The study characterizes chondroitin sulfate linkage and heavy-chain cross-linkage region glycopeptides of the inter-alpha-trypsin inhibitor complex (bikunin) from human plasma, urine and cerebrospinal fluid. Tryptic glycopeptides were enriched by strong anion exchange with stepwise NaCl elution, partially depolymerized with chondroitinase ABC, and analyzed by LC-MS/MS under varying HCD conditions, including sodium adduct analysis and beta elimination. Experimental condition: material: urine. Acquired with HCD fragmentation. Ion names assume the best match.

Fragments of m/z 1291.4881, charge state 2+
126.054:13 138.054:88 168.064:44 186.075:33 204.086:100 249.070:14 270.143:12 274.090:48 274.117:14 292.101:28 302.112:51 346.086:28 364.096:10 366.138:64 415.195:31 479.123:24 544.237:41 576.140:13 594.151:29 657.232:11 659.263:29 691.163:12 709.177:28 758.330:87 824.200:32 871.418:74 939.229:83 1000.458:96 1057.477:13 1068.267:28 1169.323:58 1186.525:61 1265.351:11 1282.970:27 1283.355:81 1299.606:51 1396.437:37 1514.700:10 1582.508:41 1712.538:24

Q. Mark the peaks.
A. 249.070: y2 +DD | 364.096: y3 +D | 479.123: y4 +D | 594.151: y5 +D | 709.177: y6 +D | 824.200: y7 +D | 939.229: y8 +D | 1068.267: y9 +E | 1169.323: y10 +T | 1283.355: y11 +N | 1396.437: y12 +I | 1582.508: y14 +GE | 302.112: b2 +DW | 415.195: b3 +L | 544.237: b4 +E | 659.263: b5 +D | 758.330: b6 +V | 871.418: b7 +L | 1000.458: b8 +E | 1057.477: b9 +G | 1186.525: b10 +E | 1299.606: b11 +I | 1514.700: b13 +NT | 346.086: y3-H2O | 576.140: y5-H2O | 691.163: y6-H2O | 1265.351: y11-H2O | 274.117: a2 | 1282.970: precursor-NH3^2+

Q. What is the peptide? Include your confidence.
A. DWLEDVLEGEINTEDDDDDDDD
Certainty: very strong

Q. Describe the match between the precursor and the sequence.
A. Referenced to the computed m/z of 1291.4885, the error is -0.3 ppm.

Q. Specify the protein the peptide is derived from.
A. Calsequestrin-1 (CASQ1, P31415), residues 375 to 396.